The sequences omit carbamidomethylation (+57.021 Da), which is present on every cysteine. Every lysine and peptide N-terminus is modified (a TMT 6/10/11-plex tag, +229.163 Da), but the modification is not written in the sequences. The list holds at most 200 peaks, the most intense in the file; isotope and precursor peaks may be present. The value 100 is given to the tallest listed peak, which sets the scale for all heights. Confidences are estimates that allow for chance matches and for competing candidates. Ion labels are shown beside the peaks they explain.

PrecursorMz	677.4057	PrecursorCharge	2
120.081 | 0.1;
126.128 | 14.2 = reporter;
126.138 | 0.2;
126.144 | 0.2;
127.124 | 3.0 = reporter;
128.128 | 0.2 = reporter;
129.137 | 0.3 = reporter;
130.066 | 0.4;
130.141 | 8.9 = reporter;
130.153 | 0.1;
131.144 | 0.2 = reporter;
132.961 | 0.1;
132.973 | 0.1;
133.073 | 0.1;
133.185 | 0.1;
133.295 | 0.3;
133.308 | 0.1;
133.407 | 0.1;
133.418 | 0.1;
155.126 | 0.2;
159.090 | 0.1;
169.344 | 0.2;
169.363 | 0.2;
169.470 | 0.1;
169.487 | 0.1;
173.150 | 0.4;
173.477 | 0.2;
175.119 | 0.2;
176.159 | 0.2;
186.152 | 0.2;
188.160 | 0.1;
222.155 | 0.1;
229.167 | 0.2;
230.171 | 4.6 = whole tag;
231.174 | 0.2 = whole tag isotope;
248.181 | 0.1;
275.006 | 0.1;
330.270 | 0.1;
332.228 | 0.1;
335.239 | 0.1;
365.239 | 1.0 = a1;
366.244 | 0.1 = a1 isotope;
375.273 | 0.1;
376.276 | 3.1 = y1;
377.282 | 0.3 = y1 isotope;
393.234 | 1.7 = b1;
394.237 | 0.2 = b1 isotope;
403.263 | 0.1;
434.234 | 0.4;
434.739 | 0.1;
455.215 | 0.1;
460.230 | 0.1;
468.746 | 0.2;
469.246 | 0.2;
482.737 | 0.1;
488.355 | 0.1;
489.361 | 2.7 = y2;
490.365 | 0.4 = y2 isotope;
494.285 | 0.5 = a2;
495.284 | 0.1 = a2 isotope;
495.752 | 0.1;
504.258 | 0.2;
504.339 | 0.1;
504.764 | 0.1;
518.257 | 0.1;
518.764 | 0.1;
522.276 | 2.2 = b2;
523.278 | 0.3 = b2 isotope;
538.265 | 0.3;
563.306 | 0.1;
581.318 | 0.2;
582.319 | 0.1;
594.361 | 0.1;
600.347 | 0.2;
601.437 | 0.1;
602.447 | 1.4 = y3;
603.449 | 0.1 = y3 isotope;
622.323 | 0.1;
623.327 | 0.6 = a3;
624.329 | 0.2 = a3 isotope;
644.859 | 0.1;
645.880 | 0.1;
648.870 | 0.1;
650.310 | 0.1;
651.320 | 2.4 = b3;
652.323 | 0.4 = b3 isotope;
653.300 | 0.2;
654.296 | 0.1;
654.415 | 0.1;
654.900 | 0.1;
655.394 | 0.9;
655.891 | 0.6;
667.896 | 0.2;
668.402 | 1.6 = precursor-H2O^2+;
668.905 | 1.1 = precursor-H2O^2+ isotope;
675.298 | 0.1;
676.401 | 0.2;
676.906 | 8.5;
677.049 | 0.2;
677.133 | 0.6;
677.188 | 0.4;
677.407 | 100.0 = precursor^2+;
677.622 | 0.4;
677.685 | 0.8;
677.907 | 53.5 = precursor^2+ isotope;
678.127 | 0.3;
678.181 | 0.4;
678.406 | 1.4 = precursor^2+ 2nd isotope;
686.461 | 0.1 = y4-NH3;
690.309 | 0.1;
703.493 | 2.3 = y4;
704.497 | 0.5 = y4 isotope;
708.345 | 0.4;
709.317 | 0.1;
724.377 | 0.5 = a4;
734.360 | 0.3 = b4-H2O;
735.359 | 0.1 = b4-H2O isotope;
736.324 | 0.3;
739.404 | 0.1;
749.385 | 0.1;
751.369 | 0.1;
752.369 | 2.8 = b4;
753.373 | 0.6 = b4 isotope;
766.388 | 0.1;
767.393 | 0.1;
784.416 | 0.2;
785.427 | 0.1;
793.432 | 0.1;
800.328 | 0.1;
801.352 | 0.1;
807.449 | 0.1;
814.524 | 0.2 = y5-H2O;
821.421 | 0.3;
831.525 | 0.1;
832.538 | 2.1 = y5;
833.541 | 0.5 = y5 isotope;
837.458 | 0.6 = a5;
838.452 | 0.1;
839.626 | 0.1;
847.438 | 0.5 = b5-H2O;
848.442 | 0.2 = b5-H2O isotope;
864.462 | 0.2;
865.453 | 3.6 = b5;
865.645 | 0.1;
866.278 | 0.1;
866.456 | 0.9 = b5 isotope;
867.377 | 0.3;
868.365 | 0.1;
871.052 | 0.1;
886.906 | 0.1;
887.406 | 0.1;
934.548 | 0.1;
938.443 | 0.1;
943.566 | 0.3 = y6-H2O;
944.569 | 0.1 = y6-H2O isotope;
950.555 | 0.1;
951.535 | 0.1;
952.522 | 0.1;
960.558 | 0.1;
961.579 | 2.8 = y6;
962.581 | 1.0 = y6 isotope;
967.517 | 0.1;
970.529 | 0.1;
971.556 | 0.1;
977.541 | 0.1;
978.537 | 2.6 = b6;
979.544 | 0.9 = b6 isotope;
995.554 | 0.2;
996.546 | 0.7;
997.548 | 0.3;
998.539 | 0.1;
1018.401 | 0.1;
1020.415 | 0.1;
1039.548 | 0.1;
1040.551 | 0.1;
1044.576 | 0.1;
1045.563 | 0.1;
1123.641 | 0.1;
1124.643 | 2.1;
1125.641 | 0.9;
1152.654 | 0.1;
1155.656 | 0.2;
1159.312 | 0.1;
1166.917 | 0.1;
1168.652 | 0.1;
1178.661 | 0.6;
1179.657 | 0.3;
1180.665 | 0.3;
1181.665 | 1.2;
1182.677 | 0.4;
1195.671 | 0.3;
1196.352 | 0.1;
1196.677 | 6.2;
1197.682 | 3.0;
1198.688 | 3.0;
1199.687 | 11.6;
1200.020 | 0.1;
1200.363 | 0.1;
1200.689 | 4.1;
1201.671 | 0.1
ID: YEETILK
Match confidence: 99%
Other contenders: none in contention
Modifications: only the fixed ones
Intensity explained: 78%
Bonds covered: 6 of 6
Protein: 3-oxoacyl-[acyl-carrier-protein] reductase (CHLRE_03g172000v5, Q84X75)
Location: 274-280
Species: Chlamydomonas reinhardtii
Observed mass: 1352.797 Da

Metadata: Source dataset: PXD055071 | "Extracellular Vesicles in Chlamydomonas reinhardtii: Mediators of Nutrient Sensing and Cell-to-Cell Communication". Source species: Chlamydomonas reinhardtii. Recorded for this sample: material: extracellular vesicles from culture medium. Protease for the digest: trypsin. Acquired on Orbitrap Fusion with HCD.